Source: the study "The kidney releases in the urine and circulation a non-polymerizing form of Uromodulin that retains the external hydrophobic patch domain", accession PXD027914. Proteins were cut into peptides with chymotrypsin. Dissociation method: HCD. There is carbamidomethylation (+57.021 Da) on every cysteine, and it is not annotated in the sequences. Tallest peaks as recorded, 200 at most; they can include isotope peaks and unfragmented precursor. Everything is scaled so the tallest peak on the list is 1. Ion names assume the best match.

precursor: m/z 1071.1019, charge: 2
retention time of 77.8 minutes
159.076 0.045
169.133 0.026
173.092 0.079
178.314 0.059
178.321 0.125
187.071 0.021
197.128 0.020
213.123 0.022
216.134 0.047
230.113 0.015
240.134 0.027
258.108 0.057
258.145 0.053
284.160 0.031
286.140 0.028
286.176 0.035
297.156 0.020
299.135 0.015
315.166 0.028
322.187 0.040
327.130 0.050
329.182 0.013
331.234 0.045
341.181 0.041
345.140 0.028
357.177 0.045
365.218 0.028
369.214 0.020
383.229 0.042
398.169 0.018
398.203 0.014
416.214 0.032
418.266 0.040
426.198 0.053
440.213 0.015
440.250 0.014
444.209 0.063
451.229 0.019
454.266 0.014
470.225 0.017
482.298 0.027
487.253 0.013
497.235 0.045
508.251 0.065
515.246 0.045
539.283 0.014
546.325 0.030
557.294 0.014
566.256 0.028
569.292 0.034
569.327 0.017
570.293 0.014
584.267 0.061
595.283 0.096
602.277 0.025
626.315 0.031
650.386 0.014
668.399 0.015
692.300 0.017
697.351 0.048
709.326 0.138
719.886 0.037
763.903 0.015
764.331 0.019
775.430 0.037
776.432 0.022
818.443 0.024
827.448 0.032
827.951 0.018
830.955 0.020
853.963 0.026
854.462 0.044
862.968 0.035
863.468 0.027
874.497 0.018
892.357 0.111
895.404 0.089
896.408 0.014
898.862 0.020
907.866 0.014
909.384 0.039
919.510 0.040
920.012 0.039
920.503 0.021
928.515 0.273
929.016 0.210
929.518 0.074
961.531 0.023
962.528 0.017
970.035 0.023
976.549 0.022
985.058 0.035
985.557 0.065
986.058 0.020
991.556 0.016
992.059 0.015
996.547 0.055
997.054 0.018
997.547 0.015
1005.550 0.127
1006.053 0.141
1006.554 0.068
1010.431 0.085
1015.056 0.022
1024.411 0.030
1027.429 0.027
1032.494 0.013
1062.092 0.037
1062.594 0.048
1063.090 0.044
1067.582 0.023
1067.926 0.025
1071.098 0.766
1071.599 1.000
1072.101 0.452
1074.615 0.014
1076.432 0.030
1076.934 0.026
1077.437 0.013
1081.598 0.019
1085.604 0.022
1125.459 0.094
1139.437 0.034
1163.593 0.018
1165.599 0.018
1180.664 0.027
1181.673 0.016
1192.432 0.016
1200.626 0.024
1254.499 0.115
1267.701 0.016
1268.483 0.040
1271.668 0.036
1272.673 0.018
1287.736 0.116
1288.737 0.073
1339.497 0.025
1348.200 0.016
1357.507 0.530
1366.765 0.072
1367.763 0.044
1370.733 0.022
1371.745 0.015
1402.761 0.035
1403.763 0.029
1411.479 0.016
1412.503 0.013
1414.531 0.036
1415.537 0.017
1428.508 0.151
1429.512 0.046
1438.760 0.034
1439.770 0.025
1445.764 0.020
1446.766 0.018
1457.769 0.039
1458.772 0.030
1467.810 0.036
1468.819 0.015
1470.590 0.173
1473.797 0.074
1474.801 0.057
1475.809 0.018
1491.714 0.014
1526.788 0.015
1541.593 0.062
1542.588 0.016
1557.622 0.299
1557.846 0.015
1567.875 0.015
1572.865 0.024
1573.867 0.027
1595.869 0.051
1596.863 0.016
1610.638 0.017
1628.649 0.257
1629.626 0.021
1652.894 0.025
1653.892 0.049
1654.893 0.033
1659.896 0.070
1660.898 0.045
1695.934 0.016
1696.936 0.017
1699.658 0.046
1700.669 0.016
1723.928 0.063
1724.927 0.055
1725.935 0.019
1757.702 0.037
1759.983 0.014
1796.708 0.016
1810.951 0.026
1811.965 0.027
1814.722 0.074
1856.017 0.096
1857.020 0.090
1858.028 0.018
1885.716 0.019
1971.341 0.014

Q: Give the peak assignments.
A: 331.234 -> y3+ +KAL, 418.266 -> y4+ +S, 546.325 -> y6+ +GA, 775.430 -> y8+ +TQ, 874.497 -> y9+ +V, 961.531 -> y10+ +S, 1074.615 -> y11+ +I, 1287.736 -> y13+ +GR, 1402.761 -> y14+ +D, 1473.797 -> y15+ +A, 1572.865 -> y16+ +V, 1659.896 -> y17+ +S, 1856.017 -> y19+ +PV, 928.515 -> y19++, 985.058 -> y20++ +L, 173.092 -> b2+ +TA, 286.176 -> b3+ +L, 383.229 -> b4+ +P, 482.298 -> b5+ +V, 569.327 -> b6+ +S, 668.399 -> b7+ +V, 854.462 -> b9+ +AD, 1067.582 -> b11+ +GR, 1180.664 -> b12+ +I, 1267.701 -> b13+ +S, 1366.765 -> b14+ +V, 1467.810 -> b15+ +T, 1595.869 -> b16+ +Q, 1652.894 -> b17+ +G, 1723.928 -> b18+ +A, 1810.951 -> b19+ +S, 970.035 -> b20++ +K, 1005.550 -> b21++ +A, 919.510 -> y19-H2O++, 976.549 -> y20-NH3++, 365.218 -> b4-H2O+, 650.386 -> b7-H2O+, 818.443 -> b17-NH3++, 853.963 -> b18-NH3++, 996.547 -> b21-H2O++, 1567.875 -> a16+, 1695.934 -> a18+, 1062.092 -> parent-H2O++, 1071.098 -> parent++, 240.134 -> SVA-H2O internal, 258.145 -> SVA internal, 284.160 -> PVS internal, 286.140 -> VAD internal, 329.182 -> VTQ internal, 416.214 -> SVTQ internal, 454.266 -> PVSVA internal, 569.292 -> PVSVAD internal, 570.293 -> PVSVAD internal iso1, 776.432 -> y8+ iso1, 920.012 -> y19-H2O++ iso1, 929.016 -> y19++ iso1, 929.518 -> y19++ iso2, 962.528 -> y10+ iso1, 985.557 -> y20++ iso1, 986.058 -> y20++ iso2, 997.054 -> b21-H2O++ iso1, 997.547 -> b21-H2O++ iso2, 1006.053 -> b21++ iso1, 1006.554 -> b21++ iso2, 1062.594 -> parent-H2O++ iso1, 1063.090 -> parent-H2O++ iso2, 1071.599 -> parent++ iso1, 1072.101 -> parent++ iso2, 1181.673 -> b12+ iso1, 1288.737 -> y13+ iso1, 1367.763 -> b14+ iso1, 1403.763 -> y14+ iso1, 1468.819 -> b15+ iso1, 1474.801 -> y15+ iso1, 1475.809 -> y15+ iso2, 1573.867 -> y16+ iso1, 1596.863 -> b16+ iso1, 1653.892 -> b17+ iso1, 1654.893 -> b17+ iso2, 1660.898 -> y17+ iso1, 1696.936 -> a18+ iso1, 1724.927 -> b18+ iso1, 1725.935 -> b18+ iso2, 1811.965 -> b19+ iso1, 1857.020 -> y19+ iso1, 1858.028 -> y19+ iso2

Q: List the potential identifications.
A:
1. TALPVSVADGRISVTQGASKAL | near certain

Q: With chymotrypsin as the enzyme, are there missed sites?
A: Missed cleavages: none.

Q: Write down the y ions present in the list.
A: y3, y4, y6, y8, y9, y10, y11, y13, y14, y15, y16, y17, y19 and y20.